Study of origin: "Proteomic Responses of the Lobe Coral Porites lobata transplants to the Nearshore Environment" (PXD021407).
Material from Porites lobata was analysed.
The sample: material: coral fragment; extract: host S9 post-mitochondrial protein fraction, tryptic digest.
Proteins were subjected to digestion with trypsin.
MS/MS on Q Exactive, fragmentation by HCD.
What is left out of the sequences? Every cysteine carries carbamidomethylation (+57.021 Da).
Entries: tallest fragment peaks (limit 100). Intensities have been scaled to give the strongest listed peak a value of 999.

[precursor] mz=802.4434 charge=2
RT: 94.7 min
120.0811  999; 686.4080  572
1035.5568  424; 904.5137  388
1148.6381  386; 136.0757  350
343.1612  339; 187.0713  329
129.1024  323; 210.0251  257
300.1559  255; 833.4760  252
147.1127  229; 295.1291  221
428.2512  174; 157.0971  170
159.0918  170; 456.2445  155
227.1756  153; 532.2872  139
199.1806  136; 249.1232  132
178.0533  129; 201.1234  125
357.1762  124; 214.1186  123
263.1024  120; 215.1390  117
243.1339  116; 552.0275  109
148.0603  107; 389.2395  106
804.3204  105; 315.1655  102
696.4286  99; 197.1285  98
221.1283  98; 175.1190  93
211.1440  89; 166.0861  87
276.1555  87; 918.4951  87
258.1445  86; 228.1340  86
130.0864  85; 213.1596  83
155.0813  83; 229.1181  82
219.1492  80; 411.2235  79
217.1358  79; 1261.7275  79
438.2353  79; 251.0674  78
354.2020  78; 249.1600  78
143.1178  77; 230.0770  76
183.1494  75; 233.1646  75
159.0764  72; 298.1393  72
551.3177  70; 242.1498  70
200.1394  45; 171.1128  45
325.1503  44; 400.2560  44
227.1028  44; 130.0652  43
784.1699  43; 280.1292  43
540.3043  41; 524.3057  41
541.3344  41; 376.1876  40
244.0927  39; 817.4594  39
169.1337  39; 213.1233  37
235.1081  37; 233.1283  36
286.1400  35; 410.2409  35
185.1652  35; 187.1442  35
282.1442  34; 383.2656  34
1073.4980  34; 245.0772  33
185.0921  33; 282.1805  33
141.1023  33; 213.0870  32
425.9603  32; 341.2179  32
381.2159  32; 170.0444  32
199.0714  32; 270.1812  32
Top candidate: GVGEILMAFPSILEK (0.99)
Modified residues: none | Formula: C74H122N16O21S | Calculated mass: 1602.8691 Da | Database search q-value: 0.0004 | Source protein: Glycosyl transferase family 1 domain-containing protein (PLOB_00045706, A0ABN8N6B5) | Observed mass: 1602.872 Da
Ion assignments: 120.0811 is imm. F; 686.4080 is y6; 1035.5568 is y9; 904.5137 is y8; 1148.6381 is y10; 343.1612 is b4; 187.0713 is internal-GE; 129.1024 is a2; 300.1559 is internal-GEI; 833.4760 is y7; 147.1127 is y1; 428.2512 is a5; 157.0971 is b2; 456.2445 is b5; 227.1756 is internal-IL; 199.1806 is internal-IL-CO; 201.1234 is internal-SI; 214.1186 is b3; 215.1390 is internal-EI-CO; 243.1339 is internal-EI; 389.2395 is y3; 315.1655 is a4; 276.1555 is y2; 258.1445 is y2-H2O; 130.0864 is y1-NH3; 1261.7275 is y11; 438.2353 is b5-H2O; 159.0764 is internal-GE-CO; 551.3177 is b6-H2O; 325.1503 is b4-H2O; 540.3043 is internal-PSILE; 286.1400 is internal-VGE; 282.1442 is internal-GEI-H2O; 185.0921 is internal-PS